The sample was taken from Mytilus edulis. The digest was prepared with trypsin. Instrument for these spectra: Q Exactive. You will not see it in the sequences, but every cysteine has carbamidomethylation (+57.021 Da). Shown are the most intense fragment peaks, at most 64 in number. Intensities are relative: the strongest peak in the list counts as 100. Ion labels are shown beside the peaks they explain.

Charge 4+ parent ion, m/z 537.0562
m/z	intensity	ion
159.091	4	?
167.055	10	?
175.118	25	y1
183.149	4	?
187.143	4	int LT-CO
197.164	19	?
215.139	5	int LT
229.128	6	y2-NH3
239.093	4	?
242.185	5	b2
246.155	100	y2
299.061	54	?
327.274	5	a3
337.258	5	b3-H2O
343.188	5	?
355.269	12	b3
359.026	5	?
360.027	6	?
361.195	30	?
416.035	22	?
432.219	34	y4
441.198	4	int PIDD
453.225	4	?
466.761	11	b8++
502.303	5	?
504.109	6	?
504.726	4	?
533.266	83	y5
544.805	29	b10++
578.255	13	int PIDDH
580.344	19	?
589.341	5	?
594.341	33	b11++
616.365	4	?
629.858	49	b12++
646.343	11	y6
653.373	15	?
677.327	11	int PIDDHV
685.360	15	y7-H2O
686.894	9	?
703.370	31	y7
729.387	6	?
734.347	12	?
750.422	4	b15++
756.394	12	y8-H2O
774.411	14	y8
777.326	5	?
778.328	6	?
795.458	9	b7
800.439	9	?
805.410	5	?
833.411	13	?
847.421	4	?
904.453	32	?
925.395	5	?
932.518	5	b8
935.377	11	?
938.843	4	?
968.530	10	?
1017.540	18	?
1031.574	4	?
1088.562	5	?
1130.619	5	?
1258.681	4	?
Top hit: KILPIDDHVGVAIAGLTADAR - 99%
Mods: none
Elemental formula: C95H161N27O29
Monoisotopic mass: 2144.1954 Da
Precursor error: +0.2 ppm
Intensity explained: 58%
Measured neutral mass: 2144.196 Da
Order taken from the database: K1-I2, P4-D7, V9-G10, A18-D19